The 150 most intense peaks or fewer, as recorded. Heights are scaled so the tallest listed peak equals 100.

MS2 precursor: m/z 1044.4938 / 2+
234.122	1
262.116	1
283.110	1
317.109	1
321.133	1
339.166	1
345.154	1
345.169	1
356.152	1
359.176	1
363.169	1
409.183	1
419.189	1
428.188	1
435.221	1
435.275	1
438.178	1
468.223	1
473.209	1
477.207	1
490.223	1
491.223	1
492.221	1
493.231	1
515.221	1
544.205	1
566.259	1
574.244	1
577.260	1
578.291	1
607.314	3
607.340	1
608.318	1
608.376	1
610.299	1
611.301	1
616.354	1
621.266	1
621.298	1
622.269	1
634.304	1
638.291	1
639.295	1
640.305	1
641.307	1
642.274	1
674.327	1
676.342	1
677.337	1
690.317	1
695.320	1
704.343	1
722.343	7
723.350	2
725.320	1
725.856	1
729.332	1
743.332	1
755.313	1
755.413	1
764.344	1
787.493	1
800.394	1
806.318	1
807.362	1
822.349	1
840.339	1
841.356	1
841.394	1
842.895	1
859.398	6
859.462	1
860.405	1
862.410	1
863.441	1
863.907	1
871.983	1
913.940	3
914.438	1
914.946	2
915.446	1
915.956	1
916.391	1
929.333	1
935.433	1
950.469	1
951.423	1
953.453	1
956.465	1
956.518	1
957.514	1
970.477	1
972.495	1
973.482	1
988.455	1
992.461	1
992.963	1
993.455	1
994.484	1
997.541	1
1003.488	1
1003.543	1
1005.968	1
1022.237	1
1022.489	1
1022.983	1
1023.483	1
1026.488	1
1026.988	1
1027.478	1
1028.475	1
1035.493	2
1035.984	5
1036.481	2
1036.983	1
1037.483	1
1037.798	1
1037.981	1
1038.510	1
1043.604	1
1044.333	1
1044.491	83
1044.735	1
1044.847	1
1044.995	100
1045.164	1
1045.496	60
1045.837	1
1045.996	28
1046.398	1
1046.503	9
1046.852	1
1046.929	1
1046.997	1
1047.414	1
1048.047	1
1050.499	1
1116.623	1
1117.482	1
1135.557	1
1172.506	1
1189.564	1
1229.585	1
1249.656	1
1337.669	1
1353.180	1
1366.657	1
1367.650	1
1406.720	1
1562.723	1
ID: NFTQFSDLYIHN[Deamidated]GDFLR
Reliability: almost certain, 99%
Chemical formula: C96H134N24O29; Calculated monoisotopic mass: 2086.9749 Da; Mass error: -0.9 ppm; Matched intensity: 87%; Cleavages seen: 12 of 16; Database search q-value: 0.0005; Precursor neutral mass: 2086.973 Da
Peak identities: 234.122 [a2] | 262.116 [b2] | 345.154 [b3-H2O] | 363.169 [b3] | 435.275 [y3] | 473.209 [b4-H2O] | 491.223 [b4] | 607.314 [y5] | 608.318 [y5 13C] | 610.299 [a5] | 611.301 [a5 13C] | 621.266 [b5-NH3] | 622.269 [b5-NH3 13C] | 638.291 [b5] | 639.295 [b5 13C] | 640.305 [b5 13C2] | 704.343 [y6-H2O] | 722.343 [y6] | 723.350 [y6 13C] | 725.320 [b6] | 725.856 [y12(2+)] | 822.349 [b7-H2O] | 840.339 [b7] | 841.394 [y7-H2O] | 859.398 [y7] | 860.405 [y7 13C] | 913.940 [y15(2+)] | 914.438 [y15(2+) 13C] | 914.946 [y15(2+) 13C2] | 915.446 [y15(2+) 13C3] | 935.433 [b8-H2O] | 953.453 [b8] | 972.495 [y8] | 1035.493 [prec-H2O(2+)] | 1035.984 [prec-NH3(2+)] | 1036.481 [prec-NH3(2+) 13C] | 1036.983 [prec-NH3(2+) 13C2] | 1037.483 [prec-NH3(2+) 13C3] | 1044.491 [prec(2+)] | 1044.995 [prec(2+) 13C] | 1045.496 [prec(2+) 13C2] | 1045.996 [prec(2+) 13C3] | 1135.557 [y9] | 1229.585 [b10] | 1366.657 [b11] | 1367.650 [b11 13C]

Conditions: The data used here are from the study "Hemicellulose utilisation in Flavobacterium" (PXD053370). Material from Flavobacterium sp. F52 was analysed. The sample: strain: DSM2064 (UW101); material: whole cells; medium: minimal A medium with xyloglucan. Proteins were cut into peptides with trypsin. The instrument used was Orbitrap Fusion.